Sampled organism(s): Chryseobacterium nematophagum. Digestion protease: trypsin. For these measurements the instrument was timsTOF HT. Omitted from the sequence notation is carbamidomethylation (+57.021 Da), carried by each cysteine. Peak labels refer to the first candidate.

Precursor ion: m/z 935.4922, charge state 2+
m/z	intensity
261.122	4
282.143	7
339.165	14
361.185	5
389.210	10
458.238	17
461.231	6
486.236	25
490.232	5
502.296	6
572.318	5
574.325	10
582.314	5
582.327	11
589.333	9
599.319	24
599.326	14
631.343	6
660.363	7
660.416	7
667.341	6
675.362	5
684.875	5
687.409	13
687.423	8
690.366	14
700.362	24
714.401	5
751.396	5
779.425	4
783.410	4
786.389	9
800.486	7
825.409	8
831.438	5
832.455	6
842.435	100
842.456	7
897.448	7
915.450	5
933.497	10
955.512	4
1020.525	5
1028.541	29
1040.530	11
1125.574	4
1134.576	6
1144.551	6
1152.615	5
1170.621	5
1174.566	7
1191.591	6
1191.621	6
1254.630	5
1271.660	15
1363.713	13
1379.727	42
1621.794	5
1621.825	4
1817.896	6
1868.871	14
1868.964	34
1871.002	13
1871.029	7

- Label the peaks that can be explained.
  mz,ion
261.122,y(2)
282.143,b(3)
339.165,b(4)
389.210,y(3)
458.238,a(5)
486.236,b(5)
502.296,y(4)
582.327,internal PNELK
599.319,b(6)
631.343,y(5)
700.362,b(7)
783.410,b(8)-18
825.409,y(7)-17
842.435,y(7)
842.456,y(15)-18(2+)
897.448,b(9)-18
915.450,b(9)
955.512,y(8)
1028.541,b(10)
1125.574,b(11)
1152.615,y(10)-18
1170.621,y(10)
1254.630,y(11)-17
1271.660,y(11)

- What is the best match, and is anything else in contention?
  (pyro)-QGIGFITTNIPNELKNQ
Confidence: almost certain
Probable second peptide in the scan: FAEILLINAEAANELGNSTTAATNLNK/3 at m/z 935.16, with b(5) 574.325, y(5) 589.333, y(6) 660.363, b(6) 687.409, b(7) 800.486, y(8) 832.455, y(9) 933.497, y(10) 1020.525, y(11) 1134.576, y(12) 1191.591